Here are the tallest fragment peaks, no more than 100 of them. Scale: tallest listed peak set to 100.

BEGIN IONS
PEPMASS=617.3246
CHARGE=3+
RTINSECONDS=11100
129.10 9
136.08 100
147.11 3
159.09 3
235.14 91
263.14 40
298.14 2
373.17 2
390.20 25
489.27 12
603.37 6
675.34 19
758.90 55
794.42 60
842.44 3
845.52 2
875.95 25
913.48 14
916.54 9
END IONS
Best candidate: VYAPNRFVLDWVNEK
Reliability: 0.99
Formula: C87H128N22O23
Calculated monoisotopic mass: 1848.9523 Da
Share of listed intensity explained: 92%
Bond coverage: 7 of 14
Order taken from the database: P4-D10, N13-E14
Annotated peaks:
imm(Y)	136.08
a2	235.14
y13^2	794.42
y12^2	758.90
b2	263.14
y14^2	875.95
y3	390.20
y5	675.34
y4	489.27
y1-18	129.10
y1	147.11
imm(W)	159.09
y3-17	373.17

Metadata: The biological source of the sample is Pseudomonas putida KT2440. Sample details: strain: PaW85 (KT2440 isogenic); material: whole cells; genotype: wild type; medium: M9 glucose + casamino acids; time: mid-log phase. The peptides come from proteins digested with trypsin. The mass spectrometer was LTQ Orbitrap XL.